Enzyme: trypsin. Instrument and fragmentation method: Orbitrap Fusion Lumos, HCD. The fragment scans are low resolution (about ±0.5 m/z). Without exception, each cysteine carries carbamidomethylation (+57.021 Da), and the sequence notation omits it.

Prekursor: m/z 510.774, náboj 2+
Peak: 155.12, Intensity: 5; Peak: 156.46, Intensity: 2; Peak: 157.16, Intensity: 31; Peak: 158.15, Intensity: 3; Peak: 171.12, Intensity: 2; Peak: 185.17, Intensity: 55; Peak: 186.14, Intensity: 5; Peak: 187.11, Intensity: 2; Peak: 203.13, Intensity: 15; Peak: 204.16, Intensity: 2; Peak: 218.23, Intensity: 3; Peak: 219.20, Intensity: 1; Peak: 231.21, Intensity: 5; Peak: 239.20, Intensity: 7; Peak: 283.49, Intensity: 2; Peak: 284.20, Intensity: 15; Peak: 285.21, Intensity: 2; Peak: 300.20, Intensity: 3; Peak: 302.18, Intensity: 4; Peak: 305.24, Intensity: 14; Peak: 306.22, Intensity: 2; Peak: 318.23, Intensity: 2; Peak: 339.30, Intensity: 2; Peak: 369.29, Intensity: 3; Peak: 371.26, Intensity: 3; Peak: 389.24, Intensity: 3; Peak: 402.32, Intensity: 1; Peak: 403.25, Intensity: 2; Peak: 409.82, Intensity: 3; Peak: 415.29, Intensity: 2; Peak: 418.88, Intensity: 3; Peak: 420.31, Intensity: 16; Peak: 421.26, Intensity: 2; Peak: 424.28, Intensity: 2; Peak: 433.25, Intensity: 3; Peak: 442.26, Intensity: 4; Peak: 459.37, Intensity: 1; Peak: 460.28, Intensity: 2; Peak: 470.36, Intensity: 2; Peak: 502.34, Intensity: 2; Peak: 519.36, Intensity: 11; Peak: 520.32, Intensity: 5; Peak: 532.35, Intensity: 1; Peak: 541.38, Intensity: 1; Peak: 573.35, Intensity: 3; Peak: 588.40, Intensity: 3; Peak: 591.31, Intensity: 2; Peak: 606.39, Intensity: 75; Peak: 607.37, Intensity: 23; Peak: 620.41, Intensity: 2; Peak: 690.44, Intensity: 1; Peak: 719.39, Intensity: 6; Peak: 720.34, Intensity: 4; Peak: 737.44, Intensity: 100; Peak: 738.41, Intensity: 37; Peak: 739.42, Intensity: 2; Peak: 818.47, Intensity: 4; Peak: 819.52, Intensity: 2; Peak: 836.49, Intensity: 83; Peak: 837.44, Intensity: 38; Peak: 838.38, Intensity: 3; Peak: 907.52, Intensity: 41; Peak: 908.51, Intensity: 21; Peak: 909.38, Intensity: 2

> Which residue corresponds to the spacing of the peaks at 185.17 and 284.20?
Gap of 99.03 observed, consistent with residue mass 99.07 for valine (V).

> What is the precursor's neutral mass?
Neutral mass = 2 × (m/z − 1.00728) = 1019.533 Da.

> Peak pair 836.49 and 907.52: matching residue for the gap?
Difference 71.03, in line with alanine (A) (residue mass 71.04).

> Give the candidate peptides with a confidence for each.
LAVMSVDSAK, probability 0.99

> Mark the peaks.
218.23	y2
305.24	y3
420.31	y4
519.36	y5
606.39	y6
737.44	y7
369.29	y7^2
836.49	y8
418.88	y8^2
907.52	y9
185.17	b2
284.20	b3
588.40	y6-H2O
719.39	y7-H2O
818.47	y8-H2O
157.16	a2
421.26	y4 M+1
520.32	y5 M+1
607.37	y6 M+1
738.41	y7 M+1
837.44	y8 M+1
908.51	y9 M+1

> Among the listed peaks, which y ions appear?
y2, y3, y4, y5, y6, y7, y8 and y9.

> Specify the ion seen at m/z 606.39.
The peak at m/z 606.39 is y6: the last 6 residues (SVDSAK), charge 1+.

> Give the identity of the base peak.
It is y7 at m/z 737.44: the last 7 residues (MSVDSAK), charge 1+.

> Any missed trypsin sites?
No.